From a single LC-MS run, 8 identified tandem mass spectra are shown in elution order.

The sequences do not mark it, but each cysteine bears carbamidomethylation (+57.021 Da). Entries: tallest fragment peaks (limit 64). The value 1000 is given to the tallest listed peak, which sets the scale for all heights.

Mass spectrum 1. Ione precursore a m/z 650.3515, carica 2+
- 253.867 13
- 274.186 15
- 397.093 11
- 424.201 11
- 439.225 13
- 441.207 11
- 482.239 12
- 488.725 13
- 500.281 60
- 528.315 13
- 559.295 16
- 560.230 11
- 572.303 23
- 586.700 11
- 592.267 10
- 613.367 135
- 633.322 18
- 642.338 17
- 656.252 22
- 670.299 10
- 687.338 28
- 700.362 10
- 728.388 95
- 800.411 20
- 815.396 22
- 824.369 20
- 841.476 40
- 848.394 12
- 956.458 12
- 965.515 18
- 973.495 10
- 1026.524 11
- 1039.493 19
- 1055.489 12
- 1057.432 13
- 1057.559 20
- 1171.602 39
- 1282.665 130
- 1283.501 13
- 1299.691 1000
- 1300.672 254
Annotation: {"y2 +VR": 274.19, "y4 +PE": 500.28, "y5 +I": 613.37, "y6 +D": 728.39, "y7 +I": 841.48, "y9 +SE": 1057.56, "y10 +N": 1171.60, "b5": 572.30, "b6 +D": 687.34, "b7 +I": 800.41, "b9 +PE": 1026.52, "b4-H2O": 441.21, "b6-NH3": 670.30, "p": 1299.69}
ID: KNSEIDIPEVR
Confidence: near certain, 99%
Also possible: -
Molecular formula: C55H94N16O20 | Intensity explained: 67% | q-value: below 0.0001

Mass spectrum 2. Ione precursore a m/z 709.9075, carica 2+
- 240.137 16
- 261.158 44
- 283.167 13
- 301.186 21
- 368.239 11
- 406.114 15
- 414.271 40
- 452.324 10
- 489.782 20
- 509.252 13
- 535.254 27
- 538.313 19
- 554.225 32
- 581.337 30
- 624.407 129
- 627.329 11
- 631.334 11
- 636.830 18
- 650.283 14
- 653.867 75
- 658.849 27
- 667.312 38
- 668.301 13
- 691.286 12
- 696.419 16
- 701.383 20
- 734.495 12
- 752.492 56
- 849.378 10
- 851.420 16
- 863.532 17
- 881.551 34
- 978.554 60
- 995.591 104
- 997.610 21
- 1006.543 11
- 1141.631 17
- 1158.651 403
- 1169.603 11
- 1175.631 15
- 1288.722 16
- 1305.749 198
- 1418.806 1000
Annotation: {"y3 +GPK": 301.19, "y4 +L": 414.27, "y6 +PI": 624.41, "y7 +K": 752.49, "y8 +E": 881.55, "y9 +N": 995.59, "y10 +Y": 1158.65, "b2 +IF": 261.16, "b5 +YNE": 667.31, "b10": 1175.63, "y7-NH3(2+)": 368.24, "y8-H2O": 863.53, "y9-NH3": 978.55, "y9-NH3(2+)": 489.78, "y10-NH3": 1141.63, "b5-NH3": 650.28, "p-NH3(2+)": 701.38, "p": 1418.81, "internal KPIL": 452.32, "internal YNEK": 535.25, "internal FYNE": 554.23}
ID: IFYNEKPILGPK
Confidence: near certain, 99%
Also possible: -
Molecular formula: C69H107N15O17 | Intensity explained: 78% | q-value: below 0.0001

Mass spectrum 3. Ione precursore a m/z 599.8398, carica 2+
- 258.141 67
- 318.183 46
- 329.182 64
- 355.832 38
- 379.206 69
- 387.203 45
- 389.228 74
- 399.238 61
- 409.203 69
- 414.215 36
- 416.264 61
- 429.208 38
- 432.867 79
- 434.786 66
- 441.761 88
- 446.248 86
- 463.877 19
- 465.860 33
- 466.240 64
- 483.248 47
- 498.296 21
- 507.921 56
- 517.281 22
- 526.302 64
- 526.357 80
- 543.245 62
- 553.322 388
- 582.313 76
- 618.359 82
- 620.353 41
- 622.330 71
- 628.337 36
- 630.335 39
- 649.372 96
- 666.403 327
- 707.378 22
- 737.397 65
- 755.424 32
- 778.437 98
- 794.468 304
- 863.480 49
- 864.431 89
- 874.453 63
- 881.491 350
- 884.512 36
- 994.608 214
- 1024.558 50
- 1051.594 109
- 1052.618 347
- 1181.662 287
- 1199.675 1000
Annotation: {"y3 +QLR": 416.26, "y4 +H": 553.32, "y5 +L": 666.40, "y6 +Q": 794.47, "y7 +S": 881.49, "y9 +GL": 1051.59, "y9(2+)": 526.30, "b3 +FGL": 318.18, "b9": 1024.56, "y3-NH3": 399.24, "y5-NH3": 649.37, "y6-NH3(2+)": 389.23, "y7-H2O": 863.48, "b4-H2O": 387.20, "b6-H2O": 628.34, "internal LSQ": 329.18, "internal QLH": 379.21, "internal SQLH": 466.24}
ID: FGLSQLHQLR
Confidence: near certain, 99%
Also possible: -
Molecular formula: C54H87N17O14 | Intensity explained: 39% | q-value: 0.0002

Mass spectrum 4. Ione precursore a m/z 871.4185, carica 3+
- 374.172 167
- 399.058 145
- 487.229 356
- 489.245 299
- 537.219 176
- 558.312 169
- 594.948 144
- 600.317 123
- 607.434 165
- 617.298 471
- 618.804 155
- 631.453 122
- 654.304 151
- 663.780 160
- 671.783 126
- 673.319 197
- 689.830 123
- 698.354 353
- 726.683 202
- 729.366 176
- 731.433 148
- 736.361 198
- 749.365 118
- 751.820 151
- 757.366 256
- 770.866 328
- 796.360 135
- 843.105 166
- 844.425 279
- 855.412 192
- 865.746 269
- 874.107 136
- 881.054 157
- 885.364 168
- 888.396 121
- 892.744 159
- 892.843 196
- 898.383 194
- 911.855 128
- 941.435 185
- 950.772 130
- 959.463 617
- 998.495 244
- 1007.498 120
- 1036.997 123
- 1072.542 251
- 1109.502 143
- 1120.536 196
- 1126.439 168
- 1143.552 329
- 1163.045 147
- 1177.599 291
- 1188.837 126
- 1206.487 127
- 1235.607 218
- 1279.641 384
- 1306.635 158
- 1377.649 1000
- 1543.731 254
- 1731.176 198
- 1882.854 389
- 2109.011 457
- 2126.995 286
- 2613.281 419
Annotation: {"y4": 489.25, "y5 +Q": 617.30, "y7 +NI": 844.43, "y8 +D": 959.46, "y9 +I": 1072.54, "y10 +Y": 1235.61, "b3 +MEI": 374.17, "b6 +LAD": 673.32, "b11": 1143.55, "b12 +Y": 1306.64, "b13 +A": 1377.65, "b14(2+) +Y": 770.87, "b17 +IDN": 1882.85, "b18(2+) +I": 998.50, "y8-H2O": 941.44, "p-NH3(3+)": 865.75}
ID: MEILADKGNGNYAYIDNIQEANR
Confidence: near certain, 99%
Also possible: -
Molecular formula: C111H174N32O39S | Intensity explained: 37% | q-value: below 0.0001

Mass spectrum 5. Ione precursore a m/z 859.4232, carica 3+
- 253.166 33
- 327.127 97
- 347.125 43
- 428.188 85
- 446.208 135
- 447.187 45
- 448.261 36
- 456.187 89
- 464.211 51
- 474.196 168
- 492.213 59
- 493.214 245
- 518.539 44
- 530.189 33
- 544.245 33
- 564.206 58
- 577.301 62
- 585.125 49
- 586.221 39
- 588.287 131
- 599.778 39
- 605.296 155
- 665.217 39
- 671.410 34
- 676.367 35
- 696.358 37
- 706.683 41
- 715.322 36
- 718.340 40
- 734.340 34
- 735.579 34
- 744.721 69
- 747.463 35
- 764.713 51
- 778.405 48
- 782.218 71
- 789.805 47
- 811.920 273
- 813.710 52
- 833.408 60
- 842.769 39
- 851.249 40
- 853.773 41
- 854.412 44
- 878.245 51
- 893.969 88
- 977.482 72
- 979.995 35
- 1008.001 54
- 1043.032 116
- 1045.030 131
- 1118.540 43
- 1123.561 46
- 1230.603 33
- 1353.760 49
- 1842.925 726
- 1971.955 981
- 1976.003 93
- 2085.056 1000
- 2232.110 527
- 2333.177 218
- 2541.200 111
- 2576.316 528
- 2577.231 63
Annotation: {"y12(2+)": 676.37, "y15(2+) +GDV": 811.92, "y17 +GY": 1842.93, "y18 +E": 1971.96, "y19 +I": 2085.06, "y19(2+)": 1043.03, "y20 +F": 2232.11, "y21 +T": 2333.18, "b4": 492.21, "b5 +I": 605.30, "b6 +E": 734.34, "y18-H2O(2+)": 977.48, "b3-H2O": 327.13, "b4-H2O": 474.20, "a5": 577.30}
ID: ENTFIEGYGDVVSANDKVTFKDK
Confidence: very likely, 90%
Also possible: -
Molecular formula: C114H174N28O40 | Intensity explained: 57% | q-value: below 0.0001

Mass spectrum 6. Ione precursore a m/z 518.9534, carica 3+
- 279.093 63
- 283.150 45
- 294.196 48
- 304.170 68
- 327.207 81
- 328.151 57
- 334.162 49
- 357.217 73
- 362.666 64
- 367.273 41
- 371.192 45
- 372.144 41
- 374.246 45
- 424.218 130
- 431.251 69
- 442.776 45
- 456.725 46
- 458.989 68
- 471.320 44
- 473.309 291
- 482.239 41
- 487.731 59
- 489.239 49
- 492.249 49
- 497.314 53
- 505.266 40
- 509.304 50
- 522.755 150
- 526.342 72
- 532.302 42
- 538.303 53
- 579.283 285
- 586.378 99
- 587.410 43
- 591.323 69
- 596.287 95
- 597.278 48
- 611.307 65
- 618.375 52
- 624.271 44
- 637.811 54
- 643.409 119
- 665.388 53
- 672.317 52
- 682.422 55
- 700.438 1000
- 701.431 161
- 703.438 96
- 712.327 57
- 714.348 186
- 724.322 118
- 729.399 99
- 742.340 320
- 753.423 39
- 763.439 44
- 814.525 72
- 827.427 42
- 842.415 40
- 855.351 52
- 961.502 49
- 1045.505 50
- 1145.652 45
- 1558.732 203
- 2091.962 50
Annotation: {"y3 +NIK": 374.25, "y4 +V": 473.31, "y6 +GL": 643.41, "y7 +G": 700.44, "b5": 579.28, "b6 +Y": 742.34, "b8(2+) +IG": 456.73, "b11(2+) +GLV": 591.32, "y3-NH3": 357.22, "b6-H2O": 724.32, "b6-H2O(2+)": 362.67, "a6": 714.35, "internal KTDF": 492.25}
ID: SKTDFYIGGLVNIK
Confidence: very likely, 90%
Also possible: -
Molecular formula: C72H115N17O21 | Intensity explained: 45% | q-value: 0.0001

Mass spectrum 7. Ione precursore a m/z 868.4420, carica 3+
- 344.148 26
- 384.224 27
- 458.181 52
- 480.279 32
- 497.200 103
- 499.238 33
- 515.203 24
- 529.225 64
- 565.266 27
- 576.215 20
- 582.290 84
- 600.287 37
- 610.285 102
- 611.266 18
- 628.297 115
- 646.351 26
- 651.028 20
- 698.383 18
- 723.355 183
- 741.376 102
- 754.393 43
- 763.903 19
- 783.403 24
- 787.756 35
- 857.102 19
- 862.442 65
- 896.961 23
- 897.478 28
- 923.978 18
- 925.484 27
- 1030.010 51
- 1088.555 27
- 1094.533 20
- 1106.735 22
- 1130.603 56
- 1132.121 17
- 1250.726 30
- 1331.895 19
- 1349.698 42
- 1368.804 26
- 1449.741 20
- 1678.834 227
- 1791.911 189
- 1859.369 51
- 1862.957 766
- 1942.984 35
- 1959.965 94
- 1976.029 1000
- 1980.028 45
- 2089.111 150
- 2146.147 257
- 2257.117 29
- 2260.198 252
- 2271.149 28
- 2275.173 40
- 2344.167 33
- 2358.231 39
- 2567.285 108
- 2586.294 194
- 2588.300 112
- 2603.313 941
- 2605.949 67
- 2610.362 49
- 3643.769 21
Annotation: {"y11": 1349.70, "y14 +NNT": 1678.83, "y15 +L": 1791.91, "y17 +IA": 1976.03, "y18 +L": 2089.11, "y19 +G": 2146.15, "y20 +N": 2260.20, "y20(2+)": 1130.60, "b3 +EDV": 344.15, "b4 +N": 458.18, "b5 +G": 515.20, "b6 +L": 628.30, "b7 +I": 741.38, "b9 +AL": 925.48, "b17": 1862.96, "b5-H2O": 497.20, "b6-H2O": 610.29, "b6-NH3": 611.27, "b7-H2O": 723.36, "b14-NH3(2+)": 754.39, "p-H2O(3+)": 862.44, "p": 2603.31, "internal VNGL": 384.22}
ID: EDVNGLIALNNTNRPQLFENFGK
Confidence: very likely, 90%
Also possible: -
Molecular formula: C114H179N33O37 | Intensity explained: 74% | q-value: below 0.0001

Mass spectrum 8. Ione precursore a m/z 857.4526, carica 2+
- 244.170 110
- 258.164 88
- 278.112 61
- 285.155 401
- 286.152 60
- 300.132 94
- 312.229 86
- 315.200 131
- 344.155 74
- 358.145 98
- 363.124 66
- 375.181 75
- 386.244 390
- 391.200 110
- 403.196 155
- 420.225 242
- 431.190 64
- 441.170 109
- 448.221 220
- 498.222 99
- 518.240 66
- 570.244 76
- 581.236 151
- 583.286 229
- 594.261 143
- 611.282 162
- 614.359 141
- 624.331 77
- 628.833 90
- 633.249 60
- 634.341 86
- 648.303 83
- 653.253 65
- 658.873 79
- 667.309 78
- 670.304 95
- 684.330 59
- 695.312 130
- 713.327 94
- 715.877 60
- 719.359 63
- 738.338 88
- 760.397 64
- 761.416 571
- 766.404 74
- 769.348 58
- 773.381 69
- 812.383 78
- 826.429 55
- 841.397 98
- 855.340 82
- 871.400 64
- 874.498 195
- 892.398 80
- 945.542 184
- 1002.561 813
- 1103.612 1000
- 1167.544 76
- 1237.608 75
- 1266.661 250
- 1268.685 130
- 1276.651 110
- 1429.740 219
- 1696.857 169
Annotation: {"y2 +PK": 244.17, "y3 +A": 315.20, "y4 +A": 386.24, "y6 +EV": 614.36, "y7 +F": 761.42, "y8 +I": 874.50, "y9 +A": 945.54, "y10 +G": 1002.56, "y11 +T": 1103.61, "y12 +Y": 1266.66, "y13 +Y": 1429.74, "b3 +GLN": 285.16, "b4 +Y": 448.22, "b5 +Y": 611.28, "b7 +TG": 769.35, "b4-NH3": 431.19, "b5-NH3": 594.26, "b6-NH3": 695.31, "a4": 420.23, "a5": 583.29, "internal NY": 278.11, "internal LNY": 391.20}
ID: GLNYYTGAIFEVAAPK
Confidence: near certain, 99%
Also possible: -
Molecular formula: C81H120N18O23 | Intensity explained: 62% | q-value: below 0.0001

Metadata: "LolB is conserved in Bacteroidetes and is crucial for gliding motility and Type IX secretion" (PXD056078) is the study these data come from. Sample organism: Flavobacterium johnsoniae. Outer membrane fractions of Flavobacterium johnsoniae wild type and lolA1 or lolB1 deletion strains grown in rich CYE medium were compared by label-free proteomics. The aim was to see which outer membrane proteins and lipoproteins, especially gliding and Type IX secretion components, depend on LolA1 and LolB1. The peptides result from digestion with trypsin. Instrument = timsTOF Pro.